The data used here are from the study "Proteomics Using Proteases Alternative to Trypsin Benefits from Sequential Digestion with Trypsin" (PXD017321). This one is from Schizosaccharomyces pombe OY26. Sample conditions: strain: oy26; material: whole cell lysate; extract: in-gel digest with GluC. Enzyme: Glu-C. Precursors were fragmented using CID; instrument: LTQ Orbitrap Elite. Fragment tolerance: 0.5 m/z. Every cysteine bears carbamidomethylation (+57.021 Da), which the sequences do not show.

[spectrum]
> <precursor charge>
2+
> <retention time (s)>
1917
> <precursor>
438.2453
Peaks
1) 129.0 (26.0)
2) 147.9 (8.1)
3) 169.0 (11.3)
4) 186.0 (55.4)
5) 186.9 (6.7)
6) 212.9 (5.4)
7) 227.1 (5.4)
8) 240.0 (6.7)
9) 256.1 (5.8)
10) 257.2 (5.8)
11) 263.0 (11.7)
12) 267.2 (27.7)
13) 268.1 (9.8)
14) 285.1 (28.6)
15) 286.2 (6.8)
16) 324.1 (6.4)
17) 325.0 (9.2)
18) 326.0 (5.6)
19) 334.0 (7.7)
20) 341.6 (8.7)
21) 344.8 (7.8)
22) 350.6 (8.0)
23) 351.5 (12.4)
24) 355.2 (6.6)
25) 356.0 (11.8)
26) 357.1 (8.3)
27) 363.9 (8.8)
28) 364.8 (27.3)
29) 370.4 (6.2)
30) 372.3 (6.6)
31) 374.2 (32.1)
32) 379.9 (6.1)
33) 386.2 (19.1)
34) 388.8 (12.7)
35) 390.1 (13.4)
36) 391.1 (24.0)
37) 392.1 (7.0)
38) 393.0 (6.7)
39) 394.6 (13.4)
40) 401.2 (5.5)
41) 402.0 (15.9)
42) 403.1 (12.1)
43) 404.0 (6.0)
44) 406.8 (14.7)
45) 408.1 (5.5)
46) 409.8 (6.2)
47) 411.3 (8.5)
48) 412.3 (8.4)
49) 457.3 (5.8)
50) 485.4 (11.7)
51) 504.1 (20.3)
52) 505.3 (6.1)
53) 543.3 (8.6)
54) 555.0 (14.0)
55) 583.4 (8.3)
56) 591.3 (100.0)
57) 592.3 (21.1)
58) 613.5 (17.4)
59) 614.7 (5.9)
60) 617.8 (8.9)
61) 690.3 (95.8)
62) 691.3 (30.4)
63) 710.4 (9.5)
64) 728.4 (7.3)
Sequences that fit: {"GKVSLKDE": 0.99}
Modified residues: none
Chemical formula: C37H66N10O14
Theoretical neutral mass: 874.4760 Da
Precursor error: +0.1 ppm
Share of listed intensity explained: 55%
Bond coverage: 7 of 7
Organism: Schizosaccharomyces pombe
Neutral mass: 874.476 Da
Order taken from the database: none
Identified fragments:
- y1, 147.9
- b2-NH3, 169.0
- b2, 186.0
- y2, 263.0
- b3-H2O, 267.2
- b3, 285.1
- b4-NH3, 355.2
- b4, 372.3
- y3, 391.1
- y3 isotope, 392.1
- y7++, 409.8
- a5, 457.3
- b5, 485.4
- y4, 504.1
- y4 isotope, 505.3
- y5, 591.3
- y5 isotope, 592.3
- b6, 613.5
- y6, 690.3
- y6 isotope, 691.3
- b7-H2O, 710.4
- b7, 728.4